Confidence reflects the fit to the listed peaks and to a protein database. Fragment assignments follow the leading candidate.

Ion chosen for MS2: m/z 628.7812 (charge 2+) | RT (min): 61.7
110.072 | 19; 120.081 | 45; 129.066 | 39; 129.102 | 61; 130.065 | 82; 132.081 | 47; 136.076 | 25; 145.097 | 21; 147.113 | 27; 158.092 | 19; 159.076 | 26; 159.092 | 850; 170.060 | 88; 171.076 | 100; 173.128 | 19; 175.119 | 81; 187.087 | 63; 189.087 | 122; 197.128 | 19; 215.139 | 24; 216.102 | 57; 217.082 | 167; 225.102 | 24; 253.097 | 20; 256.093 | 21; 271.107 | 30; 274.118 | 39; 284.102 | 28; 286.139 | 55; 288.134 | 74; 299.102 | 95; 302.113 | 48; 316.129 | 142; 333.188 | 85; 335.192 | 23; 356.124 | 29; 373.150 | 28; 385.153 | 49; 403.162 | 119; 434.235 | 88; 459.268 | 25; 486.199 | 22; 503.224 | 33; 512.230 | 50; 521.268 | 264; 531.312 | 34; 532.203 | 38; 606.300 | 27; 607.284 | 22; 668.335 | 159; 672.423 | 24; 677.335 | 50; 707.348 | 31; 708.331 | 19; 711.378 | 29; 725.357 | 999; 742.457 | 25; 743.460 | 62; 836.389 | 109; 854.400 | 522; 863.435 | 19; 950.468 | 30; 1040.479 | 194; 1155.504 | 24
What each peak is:
  175.119 y1 +R
  333.188 y3 +GT
  434.235 y4 +T
  521.268 y5 +S
  668.335 y6 +F
  725.357 y7 +G
  854.400 y8 +E
  1040.479 y9 +W
  1155.504 y10 +D
  217.082 b2 +TD
  403.162 b3 +W
  532.203 b4 +E
  158.092 y1-NH3
  707.348 y7-H2O
  708.331 y7-NH3
  836.389 y8-H2O
  512.230 y9-NH3++
  385.153 b3-H2O
  189.087 a2
  159.076 int TG
  274.118 int DW-CO
  288.134 int WE-CO
  302.113 int DW
  316.129 int WE
  373.150 int WEG
  120.081 imm. F
  159.092 imm. W
Potential peptides:
1. TDWEGFSTGTR: 0.99
Modifications: none; Molecular formula: C54H77N15O20; Theoretical neutral mass: 1255.5469 Da; Explained intensity: 76%; Bond coverage: 9 of 10; Taxon: Phaffia rhodozyma; Measured neutral mass: 1255.548 Da; Residues the ladder does not order: G9-T10

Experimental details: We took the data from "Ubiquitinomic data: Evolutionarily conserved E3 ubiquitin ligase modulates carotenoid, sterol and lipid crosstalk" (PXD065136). The sample material stems from Phaffia rhodozyma. Recorded for this sample: strain: CBS 6938; material: cells; time: 12 h culture; extract: K-ε-GG ubiquitin remnant peptide enrichment. The proteins had been digested by trypsin. Fragment spectra were generated by HCD and measured on Q Exactive HF-X.